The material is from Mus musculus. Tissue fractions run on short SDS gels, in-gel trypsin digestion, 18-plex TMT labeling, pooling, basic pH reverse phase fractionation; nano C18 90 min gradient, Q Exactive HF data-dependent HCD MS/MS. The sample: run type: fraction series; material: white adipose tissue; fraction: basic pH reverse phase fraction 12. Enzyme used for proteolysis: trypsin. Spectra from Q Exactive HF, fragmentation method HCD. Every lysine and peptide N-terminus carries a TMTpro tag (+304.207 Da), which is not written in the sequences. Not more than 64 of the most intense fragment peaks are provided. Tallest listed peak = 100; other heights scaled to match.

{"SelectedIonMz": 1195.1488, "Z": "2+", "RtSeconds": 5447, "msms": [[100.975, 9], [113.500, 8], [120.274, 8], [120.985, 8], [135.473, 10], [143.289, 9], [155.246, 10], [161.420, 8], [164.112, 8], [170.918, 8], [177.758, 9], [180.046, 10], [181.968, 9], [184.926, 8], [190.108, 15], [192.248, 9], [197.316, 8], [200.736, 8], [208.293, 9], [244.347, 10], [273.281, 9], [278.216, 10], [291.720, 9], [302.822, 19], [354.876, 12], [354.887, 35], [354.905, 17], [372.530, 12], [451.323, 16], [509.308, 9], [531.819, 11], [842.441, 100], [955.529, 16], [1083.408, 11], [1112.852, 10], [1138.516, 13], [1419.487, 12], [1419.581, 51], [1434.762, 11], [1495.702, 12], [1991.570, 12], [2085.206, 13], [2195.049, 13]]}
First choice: GFAFDIPGFYDSGFLK
Match probability: 0.90
Modifications: only the fixed ones; Formula: C104[13C]14H167N19[15N]4O29; Calculated monoisotopic mass: 2388.2651 Da; Precursor error: +7.5 ppm; Explained intensity: 25%; Bonds covered: 4 of 15; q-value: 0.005; Observed mass: 2388.283 Da
Interpreted peaks:
mz,ion
451.323,y1
509.308,b2
842.441,b5
955.529,b6
1434.762,y10